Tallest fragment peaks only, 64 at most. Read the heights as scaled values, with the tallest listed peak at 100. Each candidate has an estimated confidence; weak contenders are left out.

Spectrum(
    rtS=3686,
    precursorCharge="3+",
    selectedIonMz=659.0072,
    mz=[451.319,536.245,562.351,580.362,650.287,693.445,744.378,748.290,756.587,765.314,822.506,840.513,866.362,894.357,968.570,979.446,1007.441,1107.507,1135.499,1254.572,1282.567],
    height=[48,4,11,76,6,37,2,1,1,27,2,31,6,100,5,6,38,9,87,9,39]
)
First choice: (ac)-SRSYNDELQFLEK(tmtpro) (prob. 0.99)
Elemental formula: C81[13C]7H136N20[15N]2O29
Matched intensity: 99%
Neutral mass: 1974.000 Da
Residues the ladder does not order: S1-Y4
Peak annotations:
ion	m/z
y1	451.319
y2	580.362
y3	693.445
y4	840.513
y5	968.570
b4	536.245
b5	650.287
b6	765.314
b7	894.357
b8	1007.441
b9	1135.499
b10	1282.567
y2-H2O	562.351
y4-H2O	822.506
b6-NH3	748.290
a7	866.362
a8	979.446
a9	1107.507
a10	1254.572

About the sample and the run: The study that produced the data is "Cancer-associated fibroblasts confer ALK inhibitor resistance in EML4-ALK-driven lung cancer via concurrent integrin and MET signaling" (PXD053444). Sample source (organism): Homo sapiens. Sample details: run type: fraction series; extract: whole proteome (no phospho-enrichment); tmt channels: vehicle (DMSO) or ALK inhibitor (AL1), monoculture or coculture with fibroblasts, 4 replicates each; fraction: 08. The proteins underwent trypsin digestion. Which instrument? Q Exactive.